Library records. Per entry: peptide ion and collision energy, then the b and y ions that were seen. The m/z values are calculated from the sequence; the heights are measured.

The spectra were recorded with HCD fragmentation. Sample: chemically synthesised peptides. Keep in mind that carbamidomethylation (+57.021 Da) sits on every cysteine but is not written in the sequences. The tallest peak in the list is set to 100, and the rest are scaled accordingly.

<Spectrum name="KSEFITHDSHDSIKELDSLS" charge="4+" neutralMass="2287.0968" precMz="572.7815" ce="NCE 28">
<peaks>
<peak mz="106.050" h="58" annotation="y1"/>
<peak mz="110.071" h="4" annotation="immonium H"/>
<peak mz="216.134" h="2" annotation="b2"/>
<peak mz="219.134" h="8" annotation="y2"/>
<peak mz="345.177" h="2" annotation="b3"/>
<peak mz="422.222" h="2" annotation="b7^2"/>
<peak mz="433.198" h="5" annotation="b11^3"/>
<peak mz="462.209" h="4" annotation="b12^3"/>
<peak mz="479.735" h="5" annotation="b8^2"/>
<peak mz="492.245" h="4" annotation="b4"/>
<peak mz="523.251" h="2" annotation="b9^2"/>
<peak mz="542.602" h="2" annotation="b14^3"/>
<peak mz="585.616" h="6" annotation="b15^3"/>
<peak mz="591.781" h="5" annotation="b10^2"/>
<peak mz="605.329" h="3" annotation="b5"/>
<peak mz="623.311" h="20" annotation="b16^3"/>
<peak mz="649.294" h="10" annotation="b11^2"/>
<peak mz="661.653" h="25" annotation="b17^3"/>
<peak mz="663.320" h="1" annotation="y6"/>
<peak mz="690.664" h="100" annotation="b18^3"/>
<peak mz="691.664" h="6" annotation="y18^3"/>
<peak mz="692.810" h="8" annotation="b12^2"/>
<peak mz="706.377" h="2" annotation="b6"/>
<peak mz="728.359" h="20" annotation="b19^3"/>
<peak mz="749.352" h="15" annotation="b13^2"/>
<peak mz="813.400" h="6" annotation="b14^2"/>
<peak mz="877.921" h="7" annotation="b15^2"/>
<peak mz="934.463" h="8" annotation="b16^2"/>
<peak mz="958.463" h="4" annotation="b8"/>
<peak mz="991.976" h="5" annotation="b17^2"/>
<peak mz="1035.492" h="6" annotation="b18^2"/>
</peaks>
</Spectrum>

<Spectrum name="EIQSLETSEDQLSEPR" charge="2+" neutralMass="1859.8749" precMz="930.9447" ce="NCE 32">
<peaks>
<peak mz="175.119" h="7" annotation="y1"/>
<peak mz="243.134" h="16" annotation="b2"/>
<peak mz="272.172" h="99" annotation="y2"/>
<peak mz="371.193" h="21" annotation="b3"/>
<peak mz="401.214" h="15" annotation="y3"/>
<peak mz="458.225" h="22" annotation="b4"/>
<peak mz="488.246" h="32" annotation="y4"/>
<peak mz="571.309" h="4" annotation="b5"/>
<peak mz="601.330" h="19" annotation="y5"/>
<peak mz="700.351" h="5" annotation="b6"/>
<peak mz="729.389" h="40" annotation="y6"/>
<peak mz="844.416" h="26" annotation="y7"/>
<peak mz="973.458" h="27" annotation="y8"/>
<peak mz="1060.491" h="61" annotation="y9"/>
<peak mz="1132.500" h="1" annotation="b10"/>
<peak mz="1161.538" h="94" annotation="y10"/>
<peak mz="1290.581" h="100" annotation="y11"/>
<peak mz="1403.665" h="27" annotation="y12"/>
<peak mz="1490.697" h="48" annotation="y13"/>
<peak mz="1618.755" h="6" annotation="y14"/>
</peaks>
</Spectrum>

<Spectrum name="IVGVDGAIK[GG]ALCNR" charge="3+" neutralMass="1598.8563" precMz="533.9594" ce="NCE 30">
<peaks>
<peak mz="175.119" h="14" annotation="y1"/>
<peak mz="213.160" h="41" annotation="b2"/>
<peak mz="270.181" h="18" annotation="b3"/>
<peak mz="289.162" h="12" annotation="y2"/>
<peak mz="369.250" h="3" annotation="b4"/>
<peak mz="438.229" h="20" annotation="y6^2"/>
<peak mz="449.193" h="43" annotation="y3"/>
<peak mz="484.277" h="7" annotation="b5"/>
<peak mz="494.771" h="27" annotation="y7^2"/>
<peak mz="530.290" h="10" annotation="y8^2"/>
<peak mz="558.801" h="19" annotation="y9^2"/>
<peak mz="562.277" h="44" annotation="y4"/>
<peak mz="612.335" h="7" annotation="b7"/>
<peak mz="616.314" h="25" annotation="y10^2"/>
<peak mz="633.314" h="100" annotation="y5"/>
<peak mz="665.848" h="9" annotation="y11^2"/>
<peak mz="694.359" h="79" annotation="y12^2"/>
<peak mz="725.419" h="3" annotation="b8"/>
<peak mz="743.893" h="29" annotation="y13^2"/>
<peak mz="875.452" h="83" annotation="y6"/>
<peak mz="988.536" h="37" annotation="y7"/>
<peak mz="1059.573" h="8" annotation="y8"/>
<peak mz="1116.594" h="18" annotation="y9"/>
<peak mz="1231.621" h="12" annotation="y10"/>
</peaks>
</Spectrum>

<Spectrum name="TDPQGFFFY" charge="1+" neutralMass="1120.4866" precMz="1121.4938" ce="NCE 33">
<peaks>
<peak mz="182.081" h="4" annotation="y1"/>
<peak mz="217.082" h="6" annotation="b2"/>
<peak mz="314.135" h="6" annotation="b3"/>
<peak mz="329.150" h="35" annotation="y2"/>
<peak mz="442.193" h="12" annotation="b4"/>
<peak mz="476.218" h="6" annotation="y3"/>
<peak mz="499.215" h="57" annotation="b5"/>
<peak mz="646.283" h="100" annotation="b6"/>
<peak mz="793.352" h="75" annotation="b7"/>
<peak mz="905.419" h="69" annotation="y7"/>
<peak mz="940.420" h="24" annotation="b8"/>
</peaks>
</Spectrum>